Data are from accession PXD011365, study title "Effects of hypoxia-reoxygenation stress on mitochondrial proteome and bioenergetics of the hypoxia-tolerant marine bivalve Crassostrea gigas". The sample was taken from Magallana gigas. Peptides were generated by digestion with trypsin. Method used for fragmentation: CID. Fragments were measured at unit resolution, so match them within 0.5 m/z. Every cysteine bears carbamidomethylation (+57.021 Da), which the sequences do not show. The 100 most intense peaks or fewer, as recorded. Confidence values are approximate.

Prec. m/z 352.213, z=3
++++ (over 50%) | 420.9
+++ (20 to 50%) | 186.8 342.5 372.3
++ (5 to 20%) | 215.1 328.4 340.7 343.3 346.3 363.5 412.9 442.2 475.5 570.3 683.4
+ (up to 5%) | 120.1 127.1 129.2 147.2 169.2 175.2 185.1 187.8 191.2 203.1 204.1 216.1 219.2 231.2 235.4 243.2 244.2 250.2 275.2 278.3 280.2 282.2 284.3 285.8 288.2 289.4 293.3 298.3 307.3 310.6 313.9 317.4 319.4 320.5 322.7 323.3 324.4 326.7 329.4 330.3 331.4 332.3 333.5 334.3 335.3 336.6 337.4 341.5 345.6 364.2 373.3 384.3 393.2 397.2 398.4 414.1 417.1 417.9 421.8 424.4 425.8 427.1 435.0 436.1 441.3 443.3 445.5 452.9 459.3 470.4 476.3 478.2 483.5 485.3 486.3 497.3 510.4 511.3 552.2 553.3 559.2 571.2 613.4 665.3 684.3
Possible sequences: {"DVNIKIPAGK": "almost certain, 99%"}
Mods: none | Calculated monoisotopic mass: 1053.6182 Da | Bonds covered: 7 of 9 | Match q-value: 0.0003 | Measured neutral mass: 1053.617 Da
Annotated peaks: y3 275.2 | y4 372.3 | y4 2+ 186.8 | y5 485.3 | y5 2+ 243.2 | y6 2+ 307.3 | y7 2+ 363.5 | y8 2+ 420.9 | y9 2+ 470.4 | b2 215.1 | b4 442.2 | b5 570.3 | b5 2+ 285.8 | b6 683.4 | b6 2+ 342.5 | y4 iso1 373.3 | b4 iso1 443.3 | y5 iso1 486.3 | b5 iso1 571.2 | b6 iso1 684.3